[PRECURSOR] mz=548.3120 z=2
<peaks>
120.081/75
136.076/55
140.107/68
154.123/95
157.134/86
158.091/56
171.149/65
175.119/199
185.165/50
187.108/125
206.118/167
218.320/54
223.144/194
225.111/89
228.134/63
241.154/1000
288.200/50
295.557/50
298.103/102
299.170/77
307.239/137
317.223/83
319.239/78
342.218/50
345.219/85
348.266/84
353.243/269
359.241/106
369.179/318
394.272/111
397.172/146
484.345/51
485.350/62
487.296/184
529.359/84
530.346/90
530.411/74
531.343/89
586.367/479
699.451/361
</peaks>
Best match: [-17.0265]-QADVIVQAIR
P(correct): 0.99
Chemical formula: C48H82N14O15 | Error: +0.9 ppm | Bond coverage: 7 of 9 | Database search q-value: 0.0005 | Observed mass: 1094.609 Da | Order taken from the database: Q1-D3
Fragment matches: y1-NH3 at 158.091; y1 at 175.119; y2 at 288.200; b3 at 298.103; int(VQA) at 299.170; y3 at 359.241; a4 at 369.179; b4 at 397.172; y4 at 487.296; y5 at 586.367; y6 at 699.451

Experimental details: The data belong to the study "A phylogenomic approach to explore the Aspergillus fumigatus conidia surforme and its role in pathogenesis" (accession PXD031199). Experimental condition: material: conidial surface peptides (trypsin shaving); medium: potato dextrose agar. The enzyme used for digestion was trypsin. Instrument used: Q Exactive HF.